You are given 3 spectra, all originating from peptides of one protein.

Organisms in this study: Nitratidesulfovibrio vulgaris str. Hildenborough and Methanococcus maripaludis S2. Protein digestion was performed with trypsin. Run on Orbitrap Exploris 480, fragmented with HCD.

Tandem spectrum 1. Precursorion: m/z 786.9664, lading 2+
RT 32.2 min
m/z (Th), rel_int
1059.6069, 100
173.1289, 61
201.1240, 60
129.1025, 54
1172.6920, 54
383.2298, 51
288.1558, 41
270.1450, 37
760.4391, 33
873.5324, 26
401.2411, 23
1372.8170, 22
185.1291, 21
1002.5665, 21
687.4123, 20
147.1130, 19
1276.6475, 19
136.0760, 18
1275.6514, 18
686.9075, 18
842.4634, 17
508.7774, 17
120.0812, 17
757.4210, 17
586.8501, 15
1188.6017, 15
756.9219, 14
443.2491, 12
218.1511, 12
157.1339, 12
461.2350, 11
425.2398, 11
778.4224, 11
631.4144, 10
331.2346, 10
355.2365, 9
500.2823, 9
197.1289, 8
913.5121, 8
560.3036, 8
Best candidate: TVSIIGEIETAKIAK (confidence 99%)
Ions assigned: y10 (1059.6069) | a2 (173.1289) | b2 (201.1240) | y1-H2O (129.1025) | y11 (1172.6920) | b4-H2O (383.2298) | b3 (288.1558) | b3-H2O (270.1450) | b4 (401.2411) | y13 (1372.8170) | internal-IA (185.1291) | y13²⁺+i (687.4123) | y1 (147.1130) | y13²⁺ (686.9075) | y11²⁺ (586.8501) | y2 (218.1511) | internal-IA-CO (157.1339) | y6 (631.4144) | y3 (331.2346)

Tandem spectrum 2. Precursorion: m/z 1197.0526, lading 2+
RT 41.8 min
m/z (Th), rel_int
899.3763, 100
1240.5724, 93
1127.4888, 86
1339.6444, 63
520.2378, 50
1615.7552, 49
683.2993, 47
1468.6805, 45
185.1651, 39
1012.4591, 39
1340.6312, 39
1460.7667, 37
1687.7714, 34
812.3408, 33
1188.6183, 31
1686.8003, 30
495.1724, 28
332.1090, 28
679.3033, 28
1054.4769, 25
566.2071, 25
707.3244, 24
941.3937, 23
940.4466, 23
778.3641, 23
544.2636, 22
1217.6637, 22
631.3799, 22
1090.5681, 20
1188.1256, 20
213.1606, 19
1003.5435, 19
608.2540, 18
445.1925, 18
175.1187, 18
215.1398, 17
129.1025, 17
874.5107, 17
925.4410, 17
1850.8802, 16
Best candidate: LVSDEYAFEVIDISEYGNSDK (confidence 90%)
Ions assigned: y8 (899.3763) | y11 (1240.5724) | y10 (1127.4888) | y12 (1339.6444) | y5 (520.2378) | y14 (1615.7552) | y6 (683.2993) | y13 (1468.6805) | a2 (185.1651) | y9 (1012.4591) | y7 (812.3408) | y15 (1686.8003) | internal-SDEY (495.1724) | internal-SDE (332.1090) | b9 (1054.4769) | b6 (707.3244) | b7 (778.3641) | b5 (544.2636) | b2 (213.1606) | internal-DISE (445.1925) | y1-H2O (129.1025) | b8 (925.4410)

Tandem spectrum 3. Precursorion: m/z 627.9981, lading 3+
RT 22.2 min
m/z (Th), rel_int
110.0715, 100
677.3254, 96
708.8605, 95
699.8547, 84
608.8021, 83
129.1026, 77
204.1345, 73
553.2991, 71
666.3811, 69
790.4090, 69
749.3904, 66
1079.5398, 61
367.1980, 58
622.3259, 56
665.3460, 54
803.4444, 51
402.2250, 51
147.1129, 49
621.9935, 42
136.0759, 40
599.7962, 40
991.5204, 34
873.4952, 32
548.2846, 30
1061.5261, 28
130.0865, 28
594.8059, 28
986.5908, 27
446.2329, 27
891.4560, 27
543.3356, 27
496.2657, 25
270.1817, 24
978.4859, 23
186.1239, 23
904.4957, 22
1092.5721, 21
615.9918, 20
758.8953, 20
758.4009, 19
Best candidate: RYVEELTSTHISVYGK (confidence 99%)
Ions assigned: imm H (110.0715) | b5 (677.3254) | b12²⁺ (708.8605) | b12-H2O²⁺ (699.8547) | b10²⁺ (608.8021) | y1-H2O (129.1026) | y2 (204.1345) | y5 (553.2991) | y6 (666.3811) | b6 (790.4090) | b13-H2O²⁺ (749.3904) | b9 (1079.5398) | y3 (367.1980) | p-NH3³⁺ (622.3259) | b11²⁺ (665.3460) | y7 (803.4444) | y7²⁺ (402.2250) | y1 (147.1129) | p-H2O³⁺ (621.9935) | imm Y (136.0759) | b10-H2O²⁺ (599.7962) | y9 (991.5204) | b4 (548.2846) | b9-H2O (1061.5261) | y1-NH3 (130.0865) | b7²⁺ (446.2329) | b7 (891.4560) | y9²⁺ (496.2657) | b8 (978.4859) | y2-H2O (186.1239) | y8 (904.4957) | y10 (1092.5721) | b13²⁺ (758.4009)

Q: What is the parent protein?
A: K Homology domain-containing protein (MMP0605, Q6LZL9, Methanococcus maripaludis).

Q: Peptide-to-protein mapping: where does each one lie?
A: LVSDEYAFEVIDISEYGNSDK (81-101), RYVEELTSTHISVYGK (119-134), TVSIIGEIETAKIAK (135-149).

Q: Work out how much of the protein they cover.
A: Sequence coverage is 28% (52 of 184 residues).